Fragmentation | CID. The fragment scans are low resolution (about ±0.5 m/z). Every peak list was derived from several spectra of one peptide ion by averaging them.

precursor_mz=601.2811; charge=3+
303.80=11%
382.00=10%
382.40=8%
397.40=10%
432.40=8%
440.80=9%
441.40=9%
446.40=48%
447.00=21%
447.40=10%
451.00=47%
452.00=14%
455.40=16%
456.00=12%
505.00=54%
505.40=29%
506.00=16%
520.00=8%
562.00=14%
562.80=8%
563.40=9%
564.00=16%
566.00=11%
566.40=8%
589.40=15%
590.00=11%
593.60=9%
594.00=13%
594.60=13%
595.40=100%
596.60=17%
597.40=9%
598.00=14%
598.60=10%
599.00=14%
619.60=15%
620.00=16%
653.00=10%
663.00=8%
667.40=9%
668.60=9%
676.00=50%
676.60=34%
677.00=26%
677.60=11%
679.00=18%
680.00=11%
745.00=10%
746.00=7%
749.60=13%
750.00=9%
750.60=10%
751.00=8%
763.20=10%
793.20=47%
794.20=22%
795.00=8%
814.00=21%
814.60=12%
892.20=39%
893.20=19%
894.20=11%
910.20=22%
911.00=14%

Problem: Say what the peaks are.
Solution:
452.00  y3
566.00  y4
793.20  y6
892.20  y7
910.20  b8
505.00  b9++
562.00  b10++
446.40  y7++ or b8-H2O++
676.00  b12++ or b6-H2O
595.40  prec-H2O+++
794.20  y6 isotope
893.20  y7 isotope

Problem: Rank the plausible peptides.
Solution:
1. KFNNCSSEVNLNYNR: very strong

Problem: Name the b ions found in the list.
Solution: b8, b9 and b10.